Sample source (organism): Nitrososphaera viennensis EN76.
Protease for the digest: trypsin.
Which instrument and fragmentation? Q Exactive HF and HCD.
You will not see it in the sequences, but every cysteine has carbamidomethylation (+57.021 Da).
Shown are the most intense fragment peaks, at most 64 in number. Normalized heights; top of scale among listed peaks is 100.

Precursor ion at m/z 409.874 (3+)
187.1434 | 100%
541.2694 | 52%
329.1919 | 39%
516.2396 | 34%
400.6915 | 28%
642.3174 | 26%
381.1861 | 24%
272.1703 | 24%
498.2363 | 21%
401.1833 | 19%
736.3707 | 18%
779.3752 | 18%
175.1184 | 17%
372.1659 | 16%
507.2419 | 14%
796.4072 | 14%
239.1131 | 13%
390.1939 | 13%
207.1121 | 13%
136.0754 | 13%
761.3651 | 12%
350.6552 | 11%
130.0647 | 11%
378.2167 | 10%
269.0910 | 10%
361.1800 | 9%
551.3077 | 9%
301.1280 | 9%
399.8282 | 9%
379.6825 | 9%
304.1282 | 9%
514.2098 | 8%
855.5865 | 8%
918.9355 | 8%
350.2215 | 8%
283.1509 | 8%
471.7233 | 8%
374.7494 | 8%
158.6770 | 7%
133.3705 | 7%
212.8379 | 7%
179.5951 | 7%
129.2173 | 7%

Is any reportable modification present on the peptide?
None to report.

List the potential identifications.
TLAYHTPDGPR, almost certain, 99%

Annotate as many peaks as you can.
a2+	187.14
y5+	541.27
y3+	329.19
y6+	642.32
y7-H2O++	381.19
y2+	272.17
y9-H2O++	498.24
y7+	779.38
y1+	175.12
int AYH	372.17
y9++	507.24
int HT	239.11
y7++	390.19
immonium Y	136.08
y7-H2O+	761.37
int YH	301.13
y8++	471.72

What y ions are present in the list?
y1, y2, y3, y5, y6, y7, y8 and y9.

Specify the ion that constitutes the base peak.
The peak at m/z 187.1434 is assigned to a2+, which represents the first 2 residues (TL), charge 1+, minus CO.

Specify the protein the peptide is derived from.
succinate dehydrogenase (sdhA, A0A060HMQ1), residues 542 to 552.